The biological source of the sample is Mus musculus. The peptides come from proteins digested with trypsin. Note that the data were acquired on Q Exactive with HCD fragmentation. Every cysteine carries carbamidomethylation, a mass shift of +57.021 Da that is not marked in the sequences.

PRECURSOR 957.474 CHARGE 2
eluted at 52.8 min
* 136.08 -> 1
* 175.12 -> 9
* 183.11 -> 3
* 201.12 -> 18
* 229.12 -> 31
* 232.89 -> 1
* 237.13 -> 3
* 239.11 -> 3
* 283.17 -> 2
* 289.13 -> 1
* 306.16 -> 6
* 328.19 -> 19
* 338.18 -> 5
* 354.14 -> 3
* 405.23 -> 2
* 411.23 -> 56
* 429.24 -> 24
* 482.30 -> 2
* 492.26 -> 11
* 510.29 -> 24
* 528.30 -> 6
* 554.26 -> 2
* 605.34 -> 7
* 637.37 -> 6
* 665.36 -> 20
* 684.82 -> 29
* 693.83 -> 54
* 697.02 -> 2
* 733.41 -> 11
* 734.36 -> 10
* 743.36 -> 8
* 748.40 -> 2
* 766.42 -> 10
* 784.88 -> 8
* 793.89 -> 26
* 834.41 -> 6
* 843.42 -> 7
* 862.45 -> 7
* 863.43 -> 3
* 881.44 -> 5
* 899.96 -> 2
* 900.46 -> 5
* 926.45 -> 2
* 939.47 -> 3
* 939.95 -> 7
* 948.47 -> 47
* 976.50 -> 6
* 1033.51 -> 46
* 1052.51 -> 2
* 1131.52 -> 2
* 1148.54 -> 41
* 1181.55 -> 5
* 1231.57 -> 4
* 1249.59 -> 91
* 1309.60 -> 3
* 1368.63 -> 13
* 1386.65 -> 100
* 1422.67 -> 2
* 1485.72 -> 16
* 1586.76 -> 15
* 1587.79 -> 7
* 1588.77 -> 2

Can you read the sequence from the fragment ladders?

The precursor ion (m/z 957.474, charge 2+) has a neutral mass of 1912.933 Da.

Series: y; read from: C-terminus; start: water plus a proton (19.018):
y1 175.12: +156.10 = R
y2 306.16: +131.04 = M
y3 405.23: +99.07 = V
y4 492.26: +87.03 = S
y5 605.34: +113.08 = L/I
y6 733.41: +128.07 = Q
y7 862.45: +129.04 = E
y8 976.50: +114.05 = N
y9 1033.51: +57.01 = G
y10 1148.54: +115.03 = D
y11 1249.59: +101.05 = T
y12 1386.65: +137.06 = H
y13 1485.72: +99.07 = V
y14 1586.76: +101.04 = T
Beyond the last y ion, up to the whole peptide (MH+): 327.18 = a gap of unknown composition

Here is the b series, read from the N-terminus and starting from a proton (1.007):
b2 229.12: +228.11 = a gap that may be D + L/I, or E + V, or M + P (this step gives no order)
b3 328.19: +99.07 = V
b4 429.24: +101.05 = T
b5 528.30: +99.06 = V
b6 665.36: +137.06 = H
b7 766.42: +101.06 = T
b8 881.44: +115.02 = D
b10 1052.51: +171.07 = a gap that may be G + N (this step gives no order)
b11 1181.55: +129.04 = E
b12 1309.60: +128.05 = Q
b13 1422.67: +113.07 = L/I

Reading, N- to C-terminus: [228.11 Da]VTVHTDGNEQLSVMR (unresolved stretches are given as masses). L = Leu or Ile.

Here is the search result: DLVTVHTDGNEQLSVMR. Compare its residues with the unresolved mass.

228.11 = DL (calculated 228.111)
The whole peptide comes to 1912.931 Da, against 1912.933 measured.

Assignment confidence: 0.99
Ions assigned: 175.12 is y1 +R | 306.16 is y2 +M | 405.23 is y3 +V | 492.26 is y4 +S | 605.34 is y5 +L | 733.41 is y6 +Q | 862.45 is y7 +E | 976.50 is y8 +N | 1033.51 is y9 +G | 1148.54 is y10 +D | 1249.59 is y11 +T | 1386.65 is y12 +H | 693.83 is y12²⁺ | 1485.72 is y13 +V | 743.36 is y13²⁺ | 1586.76 is y14 +T | 793.89 is y14²⁺ | 843.42 is y15²⁺ +V | 899.96 is y16²⁺ +L | 229.12 is b2 +DL | 328.19 is b3 +V | 429.24 is b4 +T | 528.30 is b5 +V | 665.36 is b6 +H | 766.42 is b7 +T | 881.44 is b8 +D | 1052.51 is b10 +GN | 1181.55 is b11 +E | 1309.60 is b12 +Q | 1422.67 is b13 +L | 289.13 is y2-NH3 | 1131.52 is y10-NH3 | 1231.57 is y11-H2O | 1368.63 is y12-H2O | 684.82 is y12-H2O²⁺ | 734.36 is y13-H2O²⁺ | 784.88 is y14-H2O²⁺ | 834.41 is y15-H2O²⁺ | 411.23 is b4-H2O | 510.29 is b5-H2O | 748.40 is b7-H2O | 863.43 is b8-H2O | 201.12 is a2 | 637.37 is a6 | 948.47 is parent-H2O²⁺ | 237.13 is int. VH | 239.11 is int. HT | 338.18 is int. TVH | 354.14 is int. HTD | 900.46 is y16²⁺+i